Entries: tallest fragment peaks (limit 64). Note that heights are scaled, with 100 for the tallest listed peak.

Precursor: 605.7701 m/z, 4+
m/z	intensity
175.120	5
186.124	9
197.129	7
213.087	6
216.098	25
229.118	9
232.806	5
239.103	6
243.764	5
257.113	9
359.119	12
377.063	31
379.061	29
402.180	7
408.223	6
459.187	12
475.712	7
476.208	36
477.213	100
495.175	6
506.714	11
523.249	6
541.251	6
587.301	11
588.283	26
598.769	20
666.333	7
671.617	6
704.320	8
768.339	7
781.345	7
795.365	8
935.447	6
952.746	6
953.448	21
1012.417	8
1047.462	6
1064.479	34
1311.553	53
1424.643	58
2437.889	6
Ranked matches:
#1 GKDSYETSQLDDQSAETHSH[Carbamidomethyl]K, 20%
#2 GKDSYETSQLDDQSAETH[Carbamidomethyl]SHK, 20%
Measured neutral mass: 2419.051 Da
Marked peaks (top candidate): {"666.33": "y5", "795.37": "y6", "953.45": "y8", "541.25": "y9++", "598.77": "y10++", "1311.55": "y11", "1424.64": "y12", "186.12": "b2", "781.35": "b7", "935.45": "y8-H2O", "1064.48": "y9-NH3", "704.32": "y12-NH3++", "768.34": "y13-NH3++", "359.12": "internal DDQ", "495.18": "internal DSYE"}

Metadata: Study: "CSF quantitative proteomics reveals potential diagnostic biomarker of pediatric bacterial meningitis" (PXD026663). The analysed material came from Homo sapiens. Experimental condition: material: cerebrospinal fluid. Cleaved with trypsin. Instrument of acquisition: Q Exactive. Fragment peaks have been charge-reduced to 1+ wherever their charge could be determined.